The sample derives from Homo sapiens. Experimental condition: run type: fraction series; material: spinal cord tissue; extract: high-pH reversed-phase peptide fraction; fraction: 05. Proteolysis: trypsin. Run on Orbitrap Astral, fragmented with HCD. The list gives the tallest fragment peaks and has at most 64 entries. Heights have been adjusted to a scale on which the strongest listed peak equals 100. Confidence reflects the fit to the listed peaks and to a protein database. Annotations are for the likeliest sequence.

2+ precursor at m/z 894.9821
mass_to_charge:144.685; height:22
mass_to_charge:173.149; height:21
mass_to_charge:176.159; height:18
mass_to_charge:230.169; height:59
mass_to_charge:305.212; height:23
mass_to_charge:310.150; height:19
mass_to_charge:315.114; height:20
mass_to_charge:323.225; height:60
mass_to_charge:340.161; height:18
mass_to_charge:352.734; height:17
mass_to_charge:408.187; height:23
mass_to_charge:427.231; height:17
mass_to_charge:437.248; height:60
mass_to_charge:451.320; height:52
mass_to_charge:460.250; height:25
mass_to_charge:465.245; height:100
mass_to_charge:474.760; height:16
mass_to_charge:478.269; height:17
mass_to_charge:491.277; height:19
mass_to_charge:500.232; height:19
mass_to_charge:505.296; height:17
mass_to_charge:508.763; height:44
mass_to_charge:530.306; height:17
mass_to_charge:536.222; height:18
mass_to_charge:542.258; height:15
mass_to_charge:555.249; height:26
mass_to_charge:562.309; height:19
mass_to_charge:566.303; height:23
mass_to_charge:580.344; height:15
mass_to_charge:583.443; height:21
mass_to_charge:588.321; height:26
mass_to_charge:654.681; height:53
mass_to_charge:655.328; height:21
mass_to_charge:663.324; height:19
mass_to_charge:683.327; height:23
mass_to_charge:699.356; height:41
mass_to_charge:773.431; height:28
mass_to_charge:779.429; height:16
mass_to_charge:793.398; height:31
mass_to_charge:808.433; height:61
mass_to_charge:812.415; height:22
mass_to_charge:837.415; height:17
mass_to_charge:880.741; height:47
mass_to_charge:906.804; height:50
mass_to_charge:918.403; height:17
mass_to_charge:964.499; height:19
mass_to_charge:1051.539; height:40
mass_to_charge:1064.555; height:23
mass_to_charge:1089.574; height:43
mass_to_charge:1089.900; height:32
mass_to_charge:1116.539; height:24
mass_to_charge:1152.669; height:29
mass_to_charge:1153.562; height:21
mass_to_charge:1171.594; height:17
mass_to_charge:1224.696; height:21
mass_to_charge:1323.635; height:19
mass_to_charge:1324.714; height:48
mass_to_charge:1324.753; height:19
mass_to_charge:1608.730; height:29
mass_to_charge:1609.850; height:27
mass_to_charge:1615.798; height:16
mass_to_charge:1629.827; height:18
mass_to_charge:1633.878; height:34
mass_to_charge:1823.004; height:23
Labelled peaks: 305.212 [tag ion], 437.248 [a(1)], 451.320 [y(1)], 465.245 [b(1)], 491.277 [y(5)^2], 808.433 [b(4)], 964.499 [y(5)-17], 1051.539 [b(6)], 1324.714 [y(8)]
Sequence: [TMTpro]-C[Carbamidomethyl]PFVENTWK[TMTpro] [90%]
Molecular formula: C70[13C]14H127N15[15N]4O21S; Precursor error: -1.6 ppm; Share of listed intensity explained: 23%; Taxon: Homo sapiens